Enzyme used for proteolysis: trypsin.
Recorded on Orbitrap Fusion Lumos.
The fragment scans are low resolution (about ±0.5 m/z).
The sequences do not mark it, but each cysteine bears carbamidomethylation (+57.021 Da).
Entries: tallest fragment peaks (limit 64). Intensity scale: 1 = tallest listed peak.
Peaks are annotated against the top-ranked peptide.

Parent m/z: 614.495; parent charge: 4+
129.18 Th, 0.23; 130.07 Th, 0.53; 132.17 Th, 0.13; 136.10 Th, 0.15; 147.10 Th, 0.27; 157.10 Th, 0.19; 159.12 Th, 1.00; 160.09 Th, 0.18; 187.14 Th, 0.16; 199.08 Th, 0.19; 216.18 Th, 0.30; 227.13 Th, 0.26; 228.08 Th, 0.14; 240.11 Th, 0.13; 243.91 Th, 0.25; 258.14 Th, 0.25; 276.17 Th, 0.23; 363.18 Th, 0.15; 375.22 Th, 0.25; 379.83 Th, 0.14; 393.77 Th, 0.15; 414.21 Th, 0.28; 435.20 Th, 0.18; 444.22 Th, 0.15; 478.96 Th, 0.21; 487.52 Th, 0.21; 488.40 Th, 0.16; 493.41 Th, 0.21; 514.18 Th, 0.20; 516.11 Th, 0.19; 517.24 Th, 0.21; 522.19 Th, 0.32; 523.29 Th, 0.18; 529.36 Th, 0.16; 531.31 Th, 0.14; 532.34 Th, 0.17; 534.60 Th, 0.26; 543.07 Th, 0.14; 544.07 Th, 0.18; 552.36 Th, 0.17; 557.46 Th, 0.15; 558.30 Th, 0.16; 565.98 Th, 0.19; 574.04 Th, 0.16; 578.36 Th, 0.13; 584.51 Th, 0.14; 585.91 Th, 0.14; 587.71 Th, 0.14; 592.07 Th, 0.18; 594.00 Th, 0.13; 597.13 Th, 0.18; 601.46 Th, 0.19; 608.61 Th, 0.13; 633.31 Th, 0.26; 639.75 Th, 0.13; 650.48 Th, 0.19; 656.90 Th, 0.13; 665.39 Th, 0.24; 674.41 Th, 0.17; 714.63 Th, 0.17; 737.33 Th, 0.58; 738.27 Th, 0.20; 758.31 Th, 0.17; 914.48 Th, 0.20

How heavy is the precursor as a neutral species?
2453.951 Da, found by subtracting 1.00728 from the m/z and multiplying the difference by 4.

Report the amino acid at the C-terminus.
The residue is lysine (K).

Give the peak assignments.
147.10 is y1 +K, 276.17 is y2 +E, 375.22 is y3 +V, 522.19 is y4 +F, 650.48 is y5 +Q, 737.33 is y6 +S, 258.14 is b2 +EQ, 601.46 is b9^2, 240.11 is b2-H2O, 514.18 is b4-H2O, 552.36 is b9-H3PO4^2, 674.41 is b11-H3PO4^2, 633.31 is y5-NH3 or a5, 159.12 is Imm-W, 738.27 is y6 13C

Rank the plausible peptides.
EQHHEDS[Phospho]EEEDSWSQFVEK
Match confidence: very likely, 85%
Competing matches: EQHHEDSEEEDS[Phospho]WSQFVEK (long shot, 15%)
Same sequence; the site is what is uncertain.

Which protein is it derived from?
Ubiquitin-binding protein CUE5 (CUE5, Q08412), residues 214 to 232.

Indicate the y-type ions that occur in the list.
y1, y2, y3, y4, y5 and y6.

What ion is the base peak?
The peak at m/z 159.12 belongs to Imm-W, i.e. the immonium ion of tryptophan.